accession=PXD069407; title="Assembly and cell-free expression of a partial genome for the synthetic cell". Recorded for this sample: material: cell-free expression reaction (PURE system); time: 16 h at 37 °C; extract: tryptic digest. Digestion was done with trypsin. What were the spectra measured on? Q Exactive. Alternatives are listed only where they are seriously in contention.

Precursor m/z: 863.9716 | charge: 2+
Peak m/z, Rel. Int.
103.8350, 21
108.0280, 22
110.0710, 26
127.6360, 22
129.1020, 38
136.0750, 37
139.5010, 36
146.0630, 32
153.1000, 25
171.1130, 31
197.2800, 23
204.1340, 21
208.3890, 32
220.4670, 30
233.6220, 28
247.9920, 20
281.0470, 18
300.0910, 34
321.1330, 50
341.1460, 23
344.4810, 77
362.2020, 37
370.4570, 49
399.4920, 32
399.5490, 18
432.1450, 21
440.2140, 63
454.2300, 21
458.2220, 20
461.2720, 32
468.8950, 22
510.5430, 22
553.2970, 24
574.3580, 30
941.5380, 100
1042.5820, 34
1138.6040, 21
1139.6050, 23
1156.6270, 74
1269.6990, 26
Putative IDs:
  VADATINTPNGVLVASGK (confidence 0.99)
Mods: none
Theoretical neutral mass: 1725.9261 Da
Explained intensity: 46%
Bonds covered: 9 of 17
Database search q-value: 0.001
Specificity: one end was not made by the enzyme
Fragment ions: 129.10: y1-H2O, 153.10: b2-H2O, 171.11: b2, 204.13: y2, 362.20: y4, 440.21: b5-H2O, 458.22: b5, 461.27: y5, 553.30: b6-H2O, 574.36: y6, 941.54: y10, 1042.58: y11, 1138.60: y12-H2O, 1139.61: y12-NH3, 1156.63: y12, 1269.70: y13